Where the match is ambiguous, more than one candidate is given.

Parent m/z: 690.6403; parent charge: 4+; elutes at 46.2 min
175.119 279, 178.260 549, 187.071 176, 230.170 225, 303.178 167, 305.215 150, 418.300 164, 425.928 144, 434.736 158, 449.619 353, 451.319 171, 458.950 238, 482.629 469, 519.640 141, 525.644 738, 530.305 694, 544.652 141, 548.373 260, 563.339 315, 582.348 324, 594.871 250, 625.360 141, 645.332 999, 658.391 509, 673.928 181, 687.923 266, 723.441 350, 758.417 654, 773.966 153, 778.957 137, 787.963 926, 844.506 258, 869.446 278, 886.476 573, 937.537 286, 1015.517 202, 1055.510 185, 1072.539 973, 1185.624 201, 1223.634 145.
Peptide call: K(+304.21)K(+304.21)HADSVAELGEQIDNLQR [probable, 85%]; or (+304.21)-KK(+304.21)HADSVAELGEQIDNLQR [outside chance, 15%]
Positional isomers that this scan does not fully resolve.
Monoisotopic mass: 2758.5223 Da | Share of listed intensity explained: 78% | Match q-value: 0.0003 | Observed mass: 2758.532 Da | Stretches of unproven order: K1-D5, N16-L17
Assigned peaks, assuming the first:
y1: 175.119
internal AD: 187.071
y2: 303.178
cleaved tag: 305.215
b6^3+: 425.928
y7-H2O^2+: 434.736
b7^3+: 458.950
b8^3+: 482.629
b9^3+: 525.644
y4: 530.305
b10^3+: 563.339
b11^3+: 582.348
b5^2+: 594.871
b12^3+: 625.360
y5: 645.332
b7^2+: 687.923
b8^2+: 723.441
y6: 758.417
b9-H2O^2+: 778.957
b9^2+: 787.963
b10^2+: 844.506
y7-NH3: 869.446
y7: 886.476
b12^2+: 937.537
y8: 1015.517
y9-NH3: 1055.510
y9: 1072.539
y10: 1185.624

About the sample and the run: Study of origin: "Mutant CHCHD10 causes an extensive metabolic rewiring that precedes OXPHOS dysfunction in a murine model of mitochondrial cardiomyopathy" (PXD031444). Sample from Mus musculus. Sample details: material: heart. The protease here was trypsin. MS/MS on Orbitrap Fusion Lumos, fragmentation by HCD.